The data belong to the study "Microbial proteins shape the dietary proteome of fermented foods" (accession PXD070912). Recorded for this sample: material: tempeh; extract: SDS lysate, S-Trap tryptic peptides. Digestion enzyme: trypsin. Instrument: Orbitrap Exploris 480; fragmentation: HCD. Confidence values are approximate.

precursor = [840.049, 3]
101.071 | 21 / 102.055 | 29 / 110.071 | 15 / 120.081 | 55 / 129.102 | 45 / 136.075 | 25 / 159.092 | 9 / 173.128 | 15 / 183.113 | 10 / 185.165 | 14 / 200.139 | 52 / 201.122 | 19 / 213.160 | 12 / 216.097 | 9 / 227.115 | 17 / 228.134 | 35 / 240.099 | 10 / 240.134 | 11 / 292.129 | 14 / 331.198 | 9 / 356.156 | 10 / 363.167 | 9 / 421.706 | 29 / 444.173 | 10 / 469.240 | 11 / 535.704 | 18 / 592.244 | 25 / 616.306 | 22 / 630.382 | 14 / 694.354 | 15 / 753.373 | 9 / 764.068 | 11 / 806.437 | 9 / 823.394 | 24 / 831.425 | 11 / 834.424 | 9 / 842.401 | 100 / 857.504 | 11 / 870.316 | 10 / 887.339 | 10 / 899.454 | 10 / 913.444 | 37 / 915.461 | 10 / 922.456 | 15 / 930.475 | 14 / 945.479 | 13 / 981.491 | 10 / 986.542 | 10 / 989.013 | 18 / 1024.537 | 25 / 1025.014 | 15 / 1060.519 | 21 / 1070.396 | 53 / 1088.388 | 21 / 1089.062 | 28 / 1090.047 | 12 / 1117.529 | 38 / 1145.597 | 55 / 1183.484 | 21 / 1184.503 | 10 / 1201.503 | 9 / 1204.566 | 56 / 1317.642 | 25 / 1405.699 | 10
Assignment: QQEEENEGGSILSGFAPEFLEHA, probability 99%
Molecular formula: C109H160N28O41
Monoisotopic mass: 2517.1296 Da
Intensity explained: 50%
Bond coverage: 11 of 22
Observed mass: 2517.125 Da
Order not fixed by the main ion series: Q1-E7, G8-I11, P17-E18, H22-A23
Peaks accounted for:
101.071 | 21 [a1] / 102.055 | 29 [imm. E] / 110.071 | 15 [imm. H] / 120.081 | 55 [imm. F] / 129.102 | 45 [?] / 136.075 | 25 [?] / 159.092 | 9 [?] / 173.128 | 15 [internal SI-CO] / 183.113 | 10 [internal SI-H2O] / 185.165 | 14 [?] / 200.139 | 52 [?] / 201.122 | 19 [internal SI] / 213.160 | 12 [?] / 216.097 | 9 [?] / 227.115 | 17 [y2] / 228.134 | 35 [?] / 240.099 | 10 [b2-NH3] / 240.134 | 11 [?] / 292.129 | 14 [internal SGF] / 331.198 | 9 [?] / 356.156 | 10 [y3] / 363.167 | 9 [internal SGFA] / 421.706 | 29 [y7²⁺] / 444.173 | 10 [?] / 469.240 | 11 [y4] / 535.704 | 18 [?] / 592.244 | 25 [?] / 616.306 | 22 [y5] / 630.382 | 14 [?] / 694.354 | 15 [?] / 753.373 | 9 [?] / 764.068 | 11 [?] / 806.437 | 9 [?] / 823.394 | 24 [?] / 831.425 | 11 [?] / 834.424 | 9 [?] / 842.401 | 100 [y7] / 857.504 | 11 [?] / 870.316 | 10 [b7-NH3] / 887.339 | 10 [b7] / 899.454 | 10 [?] / 913.444 | 37 [y8] / 915.461 | 10 [?] / 922.456 | 15 [?] / 930.475 | 14 [?] / 945.479 | 13 [?] / 981.491 | 10 [?] / 986.542 | 10 [?] / 989.013 | 18 [?] / 1024.537 | 25 [?] / 1025.014 | 15 [?] / 1060.519 | 21 [y9] / 1070.396 | 53 [b10-H2O] / 1088.388 | 21 [?] / 1089.062 | 28 [?] / 1090.047 | 12 [?] / 1117.529 | 38 [y10] / 1145.597 | 55 [?] / 1183.484 | 21 [b11-H2O] / 1184.503 | 10 [?] / 1201.503 | 9 [b11] / 1204.566 | 56 [y11] / 1317.642 | 25 [y12] / 1405.699 | 10 [?]